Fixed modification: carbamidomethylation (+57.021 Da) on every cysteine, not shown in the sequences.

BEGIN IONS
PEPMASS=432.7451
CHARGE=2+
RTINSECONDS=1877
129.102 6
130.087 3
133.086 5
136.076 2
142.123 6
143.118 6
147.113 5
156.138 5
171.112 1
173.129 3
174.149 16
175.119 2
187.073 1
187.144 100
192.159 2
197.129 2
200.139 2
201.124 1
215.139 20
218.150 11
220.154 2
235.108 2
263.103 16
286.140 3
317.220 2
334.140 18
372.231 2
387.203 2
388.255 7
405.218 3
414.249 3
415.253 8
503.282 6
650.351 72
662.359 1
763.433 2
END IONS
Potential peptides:
  TIFDAVAK 99%
PTMs: none
Share of listed intensity explained: 82%
Bond coverage: 7 of 7
From protein: Uncharacterized protein DDB_G0290685 (DDB_G0290685, Q54G14)
Residues: 2-9
Labelled peaks: 129.10 [y1-H2O], 130.09 [y1-NH3], 143.12 [int(AV-CO)], 147.11 [y1], 171.11 [int(AV)], 187.07 [int(DA)], 187.14 [a2], 197.13 [b2-H2O], 200.14 [y2-H2O], 201.12 [y2-NH3], 215.14 [b2], 218.15 [y2], 235.11 [int(FD-CO)], 263.10 [int(FD)], 286.14 [int(DAV)], 317.22 [y3], 334.14 [int(FDA)], 388.26 [y4], 503.28 [y5], 650.35 [y6], 763.43 [y7]

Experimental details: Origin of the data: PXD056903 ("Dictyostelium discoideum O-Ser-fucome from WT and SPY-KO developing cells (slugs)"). Sample from Dictyostelium discoideum. Conditions of this sample: strain: AX3; genotype: wild type; treatment: immunoprecipitation with anti-O-Ser-fucose antibody; extract: anti-FOS immunoprecipitate. The sample was digested using trypsin. Precursors were fragmented using HCD; instrument: Q Exactive Plus.